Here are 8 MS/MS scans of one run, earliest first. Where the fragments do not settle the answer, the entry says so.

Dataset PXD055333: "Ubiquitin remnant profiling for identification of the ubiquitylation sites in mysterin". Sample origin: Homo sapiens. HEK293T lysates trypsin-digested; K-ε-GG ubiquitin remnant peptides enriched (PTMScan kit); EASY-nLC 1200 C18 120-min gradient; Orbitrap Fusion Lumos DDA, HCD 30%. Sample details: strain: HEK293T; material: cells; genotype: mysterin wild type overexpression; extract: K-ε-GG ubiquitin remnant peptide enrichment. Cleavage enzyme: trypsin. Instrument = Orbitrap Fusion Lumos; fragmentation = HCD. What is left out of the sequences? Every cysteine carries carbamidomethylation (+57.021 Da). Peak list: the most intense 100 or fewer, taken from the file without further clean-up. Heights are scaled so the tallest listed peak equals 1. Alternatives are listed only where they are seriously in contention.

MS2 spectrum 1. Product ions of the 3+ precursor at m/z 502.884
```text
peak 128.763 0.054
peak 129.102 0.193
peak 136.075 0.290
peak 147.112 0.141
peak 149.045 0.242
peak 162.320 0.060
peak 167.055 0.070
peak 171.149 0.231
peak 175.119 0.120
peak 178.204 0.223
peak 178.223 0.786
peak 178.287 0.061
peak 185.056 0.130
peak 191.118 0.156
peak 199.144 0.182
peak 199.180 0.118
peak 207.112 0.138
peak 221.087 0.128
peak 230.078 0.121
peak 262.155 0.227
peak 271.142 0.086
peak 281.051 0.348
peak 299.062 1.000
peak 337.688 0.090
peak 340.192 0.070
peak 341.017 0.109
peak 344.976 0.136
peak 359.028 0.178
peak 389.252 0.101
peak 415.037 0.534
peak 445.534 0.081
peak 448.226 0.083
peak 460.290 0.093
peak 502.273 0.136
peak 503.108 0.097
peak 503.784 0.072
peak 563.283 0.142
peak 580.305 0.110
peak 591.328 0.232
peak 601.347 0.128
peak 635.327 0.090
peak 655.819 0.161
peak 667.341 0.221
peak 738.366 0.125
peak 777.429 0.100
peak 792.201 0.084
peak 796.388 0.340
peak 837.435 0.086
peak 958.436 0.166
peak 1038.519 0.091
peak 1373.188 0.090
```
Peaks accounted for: y1 (147.112); y2 (389.252); y3 (460.290); y4 (591.328); y5 (738.366); y7 (958.436); b2 (230.078); y1-H2O (129.102); y6-CH4SO (837.435); immonium Y (136.075)
Proposed peptide: DNSTMGYM[Oxidation]MAK[GG]K (0.85)
Calculated mass: 1505.6313 Da

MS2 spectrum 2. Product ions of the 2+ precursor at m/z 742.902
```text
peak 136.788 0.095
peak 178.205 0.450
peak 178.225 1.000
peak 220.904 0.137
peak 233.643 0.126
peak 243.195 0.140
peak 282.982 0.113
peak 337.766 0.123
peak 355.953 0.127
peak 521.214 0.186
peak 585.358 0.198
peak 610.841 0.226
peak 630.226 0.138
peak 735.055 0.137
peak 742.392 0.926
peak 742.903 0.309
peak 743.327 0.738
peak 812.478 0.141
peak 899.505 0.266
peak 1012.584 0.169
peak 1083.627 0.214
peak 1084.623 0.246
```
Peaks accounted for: y4 (585.358); y6 (812.478); y7 (899.505); y8 (1012.584); y9 (1083.627); y10²⁺ (610.841); parent²⁺ (742.903); y9 iso1 (1084.623)
Proposed peptide: TYHALSNLPK[GG]AR (0.99)
Calculated mass: 1483.7896 Da

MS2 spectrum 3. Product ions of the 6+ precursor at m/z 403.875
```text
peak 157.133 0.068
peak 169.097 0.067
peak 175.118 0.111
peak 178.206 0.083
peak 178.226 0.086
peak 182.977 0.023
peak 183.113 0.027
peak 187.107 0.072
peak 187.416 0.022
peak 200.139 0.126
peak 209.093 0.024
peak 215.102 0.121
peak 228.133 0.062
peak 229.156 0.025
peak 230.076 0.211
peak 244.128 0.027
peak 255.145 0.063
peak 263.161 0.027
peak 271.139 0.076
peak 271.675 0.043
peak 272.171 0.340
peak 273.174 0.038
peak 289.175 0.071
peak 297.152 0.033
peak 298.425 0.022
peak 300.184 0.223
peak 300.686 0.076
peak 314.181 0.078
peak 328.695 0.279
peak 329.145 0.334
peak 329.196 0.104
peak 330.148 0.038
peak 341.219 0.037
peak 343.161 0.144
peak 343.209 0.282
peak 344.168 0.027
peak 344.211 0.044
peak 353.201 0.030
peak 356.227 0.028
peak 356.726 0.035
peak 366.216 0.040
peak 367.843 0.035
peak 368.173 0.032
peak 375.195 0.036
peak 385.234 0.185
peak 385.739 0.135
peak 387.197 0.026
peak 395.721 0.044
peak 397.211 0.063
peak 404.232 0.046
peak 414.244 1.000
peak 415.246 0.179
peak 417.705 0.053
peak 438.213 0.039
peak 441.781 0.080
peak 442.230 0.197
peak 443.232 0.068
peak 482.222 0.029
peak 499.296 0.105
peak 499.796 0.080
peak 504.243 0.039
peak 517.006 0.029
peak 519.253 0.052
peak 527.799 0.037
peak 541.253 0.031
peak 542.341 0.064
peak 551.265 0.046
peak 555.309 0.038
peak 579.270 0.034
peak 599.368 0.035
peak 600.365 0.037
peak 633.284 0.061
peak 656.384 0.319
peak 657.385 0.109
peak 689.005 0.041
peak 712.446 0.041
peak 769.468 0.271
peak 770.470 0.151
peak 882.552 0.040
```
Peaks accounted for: y1 (175.118); y3 (375.195); y4 (504.243); y5 (633.284); y7²⁺ (438.213); y9²⁺ (551.265); y9³⁺ (367.843); y13³⁺ (519.253); a2 (157.133)
Proposed peptide: LALK[GG]WHPDKNPENKEEAER (0.55); alternatively LALKWHPDK[GG]NPENKEEAER (0.25); alternatively LALKWHPDKNPENK[GG]EEAER (0.05)

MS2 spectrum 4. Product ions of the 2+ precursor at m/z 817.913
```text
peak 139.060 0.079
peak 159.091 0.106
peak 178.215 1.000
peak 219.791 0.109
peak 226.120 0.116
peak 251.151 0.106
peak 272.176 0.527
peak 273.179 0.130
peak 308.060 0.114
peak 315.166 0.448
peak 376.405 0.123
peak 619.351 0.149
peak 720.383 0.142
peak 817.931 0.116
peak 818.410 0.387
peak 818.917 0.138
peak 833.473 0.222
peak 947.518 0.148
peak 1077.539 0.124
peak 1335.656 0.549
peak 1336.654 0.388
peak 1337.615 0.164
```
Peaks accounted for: y5 (720.383); y6 (833.473); y7 (947.518); y10 (1335.656); a2 (272.176); immonium W (159.091); a2 iso1 (273.179); y10 iso1 (1336.654)
Proposed peptide: WISDWNLTTEK[GG]K (0.75); alternatively WISDWNLTTEKK[GG] (0.15)

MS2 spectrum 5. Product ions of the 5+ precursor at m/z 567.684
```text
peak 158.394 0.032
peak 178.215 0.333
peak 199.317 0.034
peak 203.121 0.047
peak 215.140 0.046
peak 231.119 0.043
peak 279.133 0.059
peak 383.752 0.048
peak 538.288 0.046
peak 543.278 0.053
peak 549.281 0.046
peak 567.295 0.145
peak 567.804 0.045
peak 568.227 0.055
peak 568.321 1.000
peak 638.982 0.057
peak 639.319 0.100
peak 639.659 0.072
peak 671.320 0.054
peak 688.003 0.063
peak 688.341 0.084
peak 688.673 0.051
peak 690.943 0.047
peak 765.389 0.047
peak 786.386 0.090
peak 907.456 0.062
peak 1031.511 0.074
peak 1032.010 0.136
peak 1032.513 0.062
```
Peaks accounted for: y13²⁺ (786.386); y14²⁺ (907.456); y15³⁺ (638.982); y16²⁺ (1031.511); y16³⁺ (688.003); b5 (543.278); y15³⁺ iso1 (639.319); y15³⁺ iso2 (639.659); y16³⁺ iso1 (688.341); y16³⁺ iso2 (688.673); y16²⁺ iso1 (1032.010); y16²⁺ iso2 (1032.513)
Proposed peptide: LNESVMVFTK[GG]DQTEKEIDEIHSK (0.50); alternatively LNESVMVFTKDQTEK[GG]EIDEIHSK (0.10)

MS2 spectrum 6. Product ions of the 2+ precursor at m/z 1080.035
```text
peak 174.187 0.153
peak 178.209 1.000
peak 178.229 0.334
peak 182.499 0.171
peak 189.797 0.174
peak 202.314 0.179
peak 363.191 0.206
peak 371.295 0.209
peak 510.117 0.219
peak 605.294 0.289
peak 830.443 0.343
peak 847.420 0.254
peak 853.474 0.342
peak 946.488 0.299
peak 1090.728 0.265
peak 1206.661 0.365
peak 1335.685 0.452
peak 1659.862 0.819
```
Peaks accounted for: y7 (605.294); y8 (847.420); y9 (946.488); y11 (1206.661); y12 (1335.685); y15 (1659.862); y15²⁺ (830.443)
Proposed peptide: [Acetyl]-AEEQPQVELFVK[GG]AGSDGAK (0.85); alternatively [Acetyl]-AEEQPQVELFVKAGSDGAK[GG] (0.05)
Calculated mass: 2158.0542 Da

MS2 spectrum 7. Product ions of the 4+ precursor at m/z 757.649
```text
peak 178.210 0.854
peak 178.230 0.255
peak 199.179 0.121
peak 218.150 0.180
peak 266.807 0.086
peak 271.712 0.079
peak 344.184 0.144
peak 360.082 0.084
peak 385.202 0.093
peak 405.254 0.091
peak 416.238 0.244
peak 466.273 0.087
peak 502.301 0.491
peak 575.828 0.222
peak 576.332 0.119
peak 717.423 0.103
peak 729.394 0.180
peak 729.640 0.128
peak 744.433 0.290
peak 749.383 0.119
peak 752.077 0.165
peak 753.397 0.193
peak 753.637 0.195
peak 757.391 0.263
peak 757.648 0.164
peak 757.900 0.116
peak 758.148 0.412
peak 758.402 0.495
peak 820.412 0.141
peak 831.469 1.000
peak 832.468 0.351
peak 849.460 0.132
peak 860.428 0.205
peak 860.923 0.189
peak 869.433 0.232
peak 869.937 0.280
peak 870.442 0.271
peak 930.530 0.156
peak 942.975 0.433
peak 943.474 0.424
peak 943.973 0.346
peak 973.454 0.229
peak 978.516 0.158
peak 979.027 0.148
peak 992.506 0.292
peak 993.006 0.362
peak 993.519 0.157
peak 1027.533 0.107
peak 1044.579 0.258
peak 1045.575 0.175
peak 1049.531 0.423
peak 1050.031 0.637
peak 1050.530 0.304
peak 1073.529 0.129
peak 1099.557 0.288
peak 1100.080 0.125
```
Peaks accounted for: y2 (218.150); y5 (502.301); y6 (744.433); y7 (831.469); y7²⁺ (416.238); y8 (930.530); y9 (1044.579); b9 (973.454); b16²⁺ (869.433); b17²⁺ (942.975); b18²⁺ (992.506); b19²⁺ (1049.531); y9-NH3 (1027.533); y15-NH3²⁺ (849.460); b16-H2O²⁺ (860.428); parent-NH3⁴⁺ (753.397); parent⁴⁺ (757.648); parent⁴⁺ iso1 (757.900); y7 iso1 (832.468); b16-H2O²⁺ iso1 (860.923); b16²⁺ iso1 (869.937); b16²⁺ iso2 (870.442); b17²⁺ iso1 (943.474); b17²⁺ iso2 (943.973); b18²⁺ iso1 (993.006); y9 iso1 (1045.575); b19²⁺ iso1 (1050.031); b19²⁺ iso2 (1050.530)
Proposed peptide: SGVEKDLDEVLQTHSVFVNVSK[GG]GQVAK (0.90)
Calculated mass: 3026.5673 Da

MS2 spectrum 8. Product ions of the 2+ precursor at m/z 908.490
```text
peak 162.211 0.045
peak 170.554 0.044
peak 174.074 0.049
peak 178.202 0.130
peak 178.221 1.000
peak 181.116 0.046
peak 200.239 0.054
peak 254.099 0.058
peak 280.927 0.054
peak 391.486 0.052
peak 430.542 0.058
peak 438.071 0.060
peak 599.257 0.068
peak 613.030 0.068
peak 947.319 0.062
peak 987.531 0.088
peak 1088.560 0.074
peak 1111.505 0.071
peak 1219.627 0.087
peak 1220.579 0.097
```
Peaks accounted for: y7 (987.531); y8 (1088.560); y9 (1219.627)
Proposed peptide: VIDLGVMTPCDK[GG]ILK (0.50); alternatively VIDLGVMTPCDKILK[GG] (0.05)